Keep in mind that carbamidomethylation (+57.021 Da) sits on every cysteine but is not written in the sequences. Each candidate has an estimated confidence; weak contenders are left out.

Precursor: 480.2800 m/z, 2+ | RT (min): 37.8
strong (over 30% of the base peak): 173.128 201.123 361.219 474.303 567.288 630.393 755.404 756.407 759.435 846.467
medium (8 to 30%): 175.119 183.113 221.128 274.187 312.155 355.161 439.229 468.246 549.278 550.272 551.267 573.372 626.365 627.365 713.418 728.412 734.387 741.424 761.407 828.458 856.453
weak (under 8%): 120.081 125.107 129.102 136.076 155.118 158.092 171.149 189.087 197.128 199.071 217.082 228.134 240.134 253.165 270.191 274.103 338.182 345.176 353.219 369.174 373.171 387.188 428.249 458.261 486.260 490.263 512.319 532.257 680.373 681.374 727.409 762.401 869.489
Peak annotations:
m/z 175.12: y1
m/z 274.19: y2
m/z 361.22: y3
m/z 474.30: y4
m/z 573.37: y5
m/z 630.39: y6
m/z 759.44: y7
m/z 846.47: y8
m/z 201.12: b2
m/z 387.19: b4
m/z 486.26: b5
m/z 158.09: y1-17
m/z 741.42: y7-18
m/z 828.46: y8-18
m/z 183.11: b2-18
m/z 312.16: b3-18
m/z 369.17: b4-18
m/z 468.25: b5-18
m/z 173.13: a2
m/z 458.26: a5
m/z 189.09: int SE-28
m/z 199.07: int SE-18
m/z 217.08: int SE
m/z 274.10: int SEG
m/z 373.17: int SEGV
Plausible peptides:
* LSEGVLSVR (almost certain, 99%)
Modified residues: none
Monoisotopic mass: 958.5447 Da
Precursor error: +0.7 ppm
Share of listed intensity explained: 60%
Cleavages seen: 8 of 8
Measured neutral mass: 958.545 Da
Order not fixed by the main ion series: none

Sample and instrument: Taxonomy: Homo sapiens. Fragmentation by HCD.